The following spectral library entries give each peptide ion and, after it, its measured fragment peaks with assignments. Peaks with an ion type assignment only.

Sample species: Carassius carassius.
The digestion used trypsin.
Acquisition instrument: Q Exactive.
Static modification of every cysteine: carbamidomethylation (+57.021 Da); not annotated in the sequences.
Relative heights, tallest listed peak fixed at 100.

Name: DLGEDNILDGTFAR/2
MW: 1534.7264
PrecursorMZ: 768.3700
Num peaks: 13
175.120 7 y1
201.123 41 a2
221.128 10 int TF-CO
229.118 10 b2
249.122 6 int TF
286.140 9 b3
551.295 48 y5
666.322 45 y6
779.398 100 y7
892.493 12 y8
1006.523 20 y9
1121.557 38 y10
1307.600 23 y12
Est. probability: 0.99

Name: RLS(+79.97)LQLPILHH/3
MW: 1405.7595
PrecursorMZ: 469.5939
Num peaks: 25
156.077 20 y1
183.149 10 int LP-CO
211.144 6 int LP
223.155 4 int LH-CO
251.150 10 int LH
270.192 16 b2
275.124 23 y2-H2O
293.135 11 y2
324.228 6 int LPI
339.214 9 b3-H3PO4
339.672 2 b5++
364.234 6 int ILH
406.218 16 y3
452.298 34 b4-H3PO4
461.287 25 int PILH
519.305 12 y4
550.275 1 b4
580.355 75 b5-H3PO4
616.355 100 y5
650.335 9 a5
678.332 86 b5
693.441 15 b6-H3PO4
729.439 6 y6
763.424 2 a6
791.417 9 b6
Est. probability: 0.99

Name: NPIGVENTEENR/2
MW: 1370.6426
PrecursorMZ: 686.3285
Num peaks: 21
184.108 2 a2
195.077 1 b2-NH3
212.102 4 b2
289.162 4 y2
307.176 6 b3-H2O
308.160 10 b3-NH3
325.186 14 b3
365.181 6 b4-NH3
382.207 4 b4
547.247 2 y4
648.291 5 y5
677.320 2 prec-H2O++
762.335 13 y6
873.374 2 y7-H2O
874.360 5 y7-NH3
891.377 33 y7
990.443 12 y8
1030.442 2 y9-NH3
1047.469 100 y9
1160.556 22 y10
1257.614 14 y11
Est. probability: 0.99